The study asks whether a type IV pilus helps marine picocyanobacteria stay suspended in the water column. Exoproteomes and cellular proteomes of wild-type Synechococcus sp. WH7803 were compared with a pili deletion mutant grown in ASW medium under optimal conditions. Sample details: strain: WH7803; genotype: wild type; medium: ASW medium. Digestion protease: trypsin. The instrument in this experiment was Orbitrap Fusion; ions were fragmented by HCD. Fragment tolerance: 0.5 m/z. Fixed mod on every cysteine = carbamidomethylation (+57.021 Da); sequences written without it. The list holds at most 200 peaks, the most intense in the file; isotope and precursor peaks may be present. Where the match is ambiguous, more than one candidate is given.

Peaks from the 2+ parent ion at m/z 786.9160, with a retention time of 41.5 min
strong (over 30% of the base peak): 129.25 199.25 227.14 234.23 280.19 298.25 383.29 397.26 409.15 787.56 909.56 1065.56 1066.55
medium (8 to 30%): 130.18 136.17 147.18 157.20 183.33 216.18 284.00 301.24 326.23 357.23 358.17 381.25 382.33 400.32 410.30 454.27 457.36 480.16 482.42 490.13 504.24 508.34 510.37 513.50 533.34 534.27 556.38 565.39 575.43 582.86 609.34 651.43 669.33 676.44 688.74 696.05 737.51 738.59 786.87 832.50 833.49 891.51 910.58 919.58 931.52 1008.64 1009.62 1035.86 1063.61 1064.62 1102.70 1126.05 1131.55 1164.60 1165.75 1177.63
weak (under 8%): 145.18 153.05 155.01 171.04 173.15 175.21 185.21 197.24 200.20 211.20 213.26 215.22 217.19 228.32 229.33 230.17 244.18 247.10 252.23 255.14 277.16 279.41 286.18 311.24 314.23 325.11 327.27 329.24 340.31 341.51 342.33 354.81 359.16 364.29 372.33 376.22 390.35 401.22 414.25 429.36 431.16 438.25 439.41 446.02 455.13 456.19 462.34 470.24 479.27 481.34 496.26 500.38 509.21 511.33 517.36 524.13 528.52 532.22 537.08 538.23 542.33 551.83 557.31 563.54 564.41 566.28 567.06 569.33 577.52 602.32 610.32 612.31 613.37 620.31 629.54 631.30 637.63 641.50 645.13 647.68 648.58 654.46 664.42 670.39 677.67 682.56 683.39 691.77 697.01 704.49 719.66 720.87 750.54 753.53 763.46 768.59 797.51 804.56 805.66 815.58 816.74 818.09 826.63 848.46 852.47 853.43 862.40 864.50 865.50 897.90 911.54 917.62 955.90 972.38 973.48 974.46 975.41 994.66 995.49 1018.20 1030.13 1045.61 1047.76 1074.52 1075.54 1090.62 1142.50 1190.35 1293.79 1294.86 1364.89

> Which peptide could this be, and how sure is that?
(-17.03)-QAPEVGVGDKVLYSK (confidence 0.99)

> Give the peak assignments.
| m/z | ion |
|---|---|
| 147.18 | y1+ |
| 234.23 | y2+ |
| 397.26 | y3+ |
| 510.37 | y4+ |
| 609.34 | y5+ |
| 737.51 | y6+ |
| 909.56 | y8+ |
| 1008.64 | y9+ |
| 1065.56 | y10+ |
| 533.34 | y10++ |
| 1164.60 | y11+ |
| 582.86 | y11++ |
| 1293.79 | y12+ |
| 696.05 | y13++ |
| 280.19 | b3+ |
| 409.15 | b4+ |
| 508.34 | b5+ |
| 565.39 | b6+ |
| 664.42 | b7+ |
| 1063.61 | b11+ |
| 129.25 | y1-H2O+ |
| 216.18 | y2-H2O+ |
| 891.51 | y8-H2O+ |
| 1045.61 | b11-H2O+ |
| 252.23 | a3+ |
| 381.25 | a4+ |
| 136.17 | imm(Y) |
| 410.30 | b4+ isotope |
| 511.33 | y4+ isotope |
| 566.28 | b6+ isotope |
| 910.58 | y8+ isotope |
| 1064.62 | b11+ isotope |
| 1066.55 | y10+ isotope |
| 1165.75 | y11+ isotope |

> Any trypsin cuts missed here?
Cleavage did not occur after K10; the total is 1.